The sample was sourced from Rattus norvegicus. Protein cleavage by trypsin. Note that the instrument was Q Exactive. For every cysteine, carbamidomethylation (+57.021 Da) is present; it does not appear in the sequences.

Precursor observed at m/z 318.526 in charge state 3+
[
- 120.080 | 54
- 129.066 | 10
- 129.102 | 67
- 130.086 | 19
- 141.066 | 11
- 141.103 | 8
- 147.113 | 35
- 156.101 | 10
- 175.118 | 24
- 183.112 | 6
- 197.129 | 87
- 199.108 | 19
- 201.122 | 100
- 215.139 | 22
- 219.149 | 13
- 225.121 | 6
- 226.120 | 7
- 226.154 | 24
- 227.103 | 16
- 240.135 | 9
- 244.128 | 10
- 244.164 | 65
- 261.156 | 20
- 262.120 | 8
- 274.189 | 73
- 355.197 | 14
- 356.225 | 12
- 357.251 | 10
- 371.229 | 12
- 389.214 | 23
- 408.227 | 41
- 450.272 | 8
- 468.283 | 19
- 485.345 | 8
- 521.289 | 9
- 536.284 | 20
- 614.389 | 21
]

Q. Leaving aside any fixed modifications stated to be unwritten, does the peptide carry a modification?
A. No modification to report.

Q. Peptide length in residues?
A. A total of 8 residues.

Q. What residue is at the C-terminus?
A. Lysine, i.e. K.

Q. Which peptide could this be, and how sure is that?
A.
- ELPEKLPK | 0.99

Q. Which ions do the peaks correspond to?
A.
129.10: y1-H2O
130.09: y1-NH3
147.11: y1
215.14: a2
225.12: b2-H2O
226.15: y2-H2O
244.16: y2
355.20: internal-PEK
356.23: y6 2+
357.25: y3
371.23: internal-EKL
468.28: internal-LPEK
485.35: y4
614.39: y5

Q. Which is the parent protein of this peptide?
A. Decorin (Dcn, Q01129), residues 138 to 145.

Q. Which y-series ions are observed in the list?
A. y1, y2, y3, y4, y5 and y6.

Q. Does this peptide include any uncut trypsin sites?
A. The number of missed sites is 1: after K5.

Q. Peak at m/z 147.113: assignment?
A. Identity of m/z 147.113: y1 - the last residue (K), charge 1+.